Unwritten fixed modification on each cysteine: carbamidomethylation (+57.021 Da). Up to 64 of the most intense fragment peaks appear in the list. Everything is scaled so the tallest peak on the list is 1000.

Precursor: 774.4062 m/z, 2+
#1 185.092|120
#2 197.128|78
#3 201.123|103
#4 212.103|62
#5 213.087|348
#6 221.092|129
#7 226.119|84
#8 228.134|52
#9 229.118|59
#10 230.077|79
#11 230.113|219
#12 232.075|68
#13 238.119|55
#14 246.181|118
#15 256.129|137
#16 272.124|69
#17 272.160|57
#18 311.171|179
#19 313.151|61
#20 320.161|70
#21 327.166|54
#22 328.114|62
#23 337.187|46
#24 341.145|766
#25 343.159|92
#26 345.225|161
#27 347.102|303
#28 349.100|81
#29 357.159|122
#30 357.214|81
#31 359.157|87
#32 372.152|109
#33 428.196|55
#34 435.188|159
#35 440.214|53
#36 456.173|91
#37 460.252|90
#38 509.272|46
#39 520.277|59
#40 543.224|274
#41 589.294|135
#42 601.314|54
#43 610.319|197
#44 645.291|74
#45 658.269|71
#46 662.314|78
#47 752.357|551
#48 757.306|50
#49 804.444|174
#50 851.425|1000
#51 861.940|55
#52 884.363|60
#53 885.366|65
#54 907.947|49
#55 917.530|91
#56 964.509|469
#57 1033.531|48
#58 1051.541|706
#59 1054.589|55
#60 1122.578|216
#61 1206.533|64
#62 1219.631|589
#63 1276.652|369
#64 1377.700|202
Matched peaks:
y3	345.225
y4	460.252
y5	589.294
y6	752.357
y7	851.425
y8	964.509
y9	1051.541
y10	1122.578
y11	1219.631
y11^2	610.319
y12	1276.652
y13	1377.700
b3	272.160
y9-H2O	1033.531
y11-H2O^2	601.314
b4-H2O	311.171
int(SI)	201.123
int(GPA)	226.119
int(TGP-H2O)	238.119
int(TGP)	256.129
int(GPAS)	313.151
int(TGPA)	327.166
Best hit: GITGPASIVYEDAVR (99%)
PTMs: none; Error: -0.8 ppm; Intensity explained: 53%; Backbone bonds with an ion: 11 of 14; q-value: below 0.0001; Species: Chaetomium thermophilum; Observed mass: 1546.798 Da

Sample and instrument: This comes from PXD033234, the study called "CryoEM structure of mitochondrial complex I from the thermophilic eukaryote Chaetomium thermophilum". Species: Thermochaetoides thermophila. Experimental condition: material: purified mitochondrial complex I. Proteins were digested with trypsin. Data were collected with HCD fragmentation on Orbitrap Fusion Lumos.